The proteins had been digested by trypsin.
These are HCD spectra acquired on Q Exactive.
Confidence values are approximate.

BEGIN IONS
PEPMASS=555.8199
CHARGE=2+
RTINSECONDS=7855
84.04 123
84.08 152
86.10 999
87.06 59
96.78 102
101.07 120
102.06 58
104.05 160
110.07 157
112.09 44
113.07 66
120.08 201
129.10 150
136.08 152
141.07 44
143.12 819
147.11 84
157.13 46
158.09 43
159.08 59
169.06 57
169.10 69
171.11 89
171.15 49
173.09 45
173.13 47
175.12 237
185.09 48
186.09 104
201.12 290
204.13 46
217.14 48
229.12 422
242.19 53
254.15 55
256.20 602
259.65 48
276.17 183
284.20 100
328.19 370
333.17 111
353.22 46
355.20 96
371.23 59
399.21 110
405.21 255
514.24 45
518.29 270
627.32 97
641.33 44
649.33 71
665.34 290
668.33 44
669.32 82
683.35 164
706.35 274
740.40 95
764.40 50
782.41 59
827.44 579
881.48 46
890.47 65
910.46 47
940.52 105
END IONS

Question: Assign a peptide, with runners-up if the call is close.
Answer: [Carbamidomethyl]-LLSLLDSHR (prob. 0.85)

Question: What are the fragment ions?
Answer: 86.10 Imm-L/I; 110.07 Imm-H; 112.09 Imm-R-NH3; 143.12 a1; 158.09 y1-NH3; 171.11 b1; 173.13 internal LS-CO; 175.12 y1; 201.12 internal LS; 229.12 internal LD; 256.20 a2; 284.20 b2; 353.22 b3-H2O; 371.23 b3; 399.21 y3; 514.24 y4; 627.32 y5; 740.40 y6; 827.44 y7; 940.52 y8

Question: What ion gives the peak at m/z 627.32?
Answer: Peak at m/z 627.32, assigned y5: the last 5 residues (LDSHR), charge 1+.